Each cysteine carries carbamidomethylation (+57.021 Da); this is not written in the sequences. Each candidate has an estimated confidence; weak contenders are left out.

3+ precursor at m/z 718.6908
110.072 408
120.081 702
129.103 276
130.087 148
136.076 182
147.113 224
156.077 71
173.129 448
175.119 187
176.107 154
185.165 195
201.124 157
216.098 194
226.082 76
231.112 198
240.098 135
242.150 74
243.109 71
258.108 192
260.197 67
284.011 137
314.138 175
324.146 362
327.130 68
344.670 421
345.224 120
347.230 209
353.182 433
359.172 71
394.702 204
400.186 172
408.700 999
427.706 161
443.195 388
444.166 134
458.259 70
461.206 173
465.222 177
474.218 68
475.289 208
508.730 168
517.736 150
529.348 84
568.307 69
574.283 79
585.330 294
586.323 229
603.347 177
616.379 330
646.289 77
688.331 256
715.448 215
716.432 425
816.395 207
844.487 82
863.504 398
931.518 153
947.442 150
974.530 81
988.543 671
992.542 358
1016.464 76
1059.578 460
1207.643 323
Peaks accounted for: 147.11: y1; 260.20: y2; 347.23: y3; 475.29: y4; 603.35: y5; 716.43: y6; 863.50: y7; 992.54: y8; 1207.64: y10; 324.15: b2; 461.21: b3; 688.33: b5; 344.67: b5++; 816.40: b6; 408.70: b6++; 474.22: b7++; 517.74: b8++; 646.29: b10++; 129.10: y1-H2O; 130.09: y1-NH3; 458.26: y4-NH3; 586.32: y5-NH3; 974.53: y8-H2O; 443.20: b3-H2O; 400.19: b6-NH3++; 508.73: b8-H2O++; 173.13: internal SL-CO; 201.12: internal SL; 216.10: internal SQ; 240.10: internal QE-H2O; 242.15: internal LQ; 243.11: internal NQ; 258.11: internal QE; 110.07: immonium H; 120.08: immonium F
Proposed peptides:
1) HWHLNQMSQEFLQQSLK: 0.99
Mods: none
Precursor error: +1.4 ppm
Backbone bonds with an ion: 14 of 16
Protein: GPI-N-acetylgalactosamine transferase PGAP4 (PGAP4, Q9BRR3)
Location: 55-71
Taxon: Homo sapiens
Precursor neutral mass: 2153.051 Da
Residues the ladder does not order: H1-W2, L4-N5

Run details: Species of origin: Homo sapiens. Proteins were subjected to digestion with trypsin. These are HCD spectra.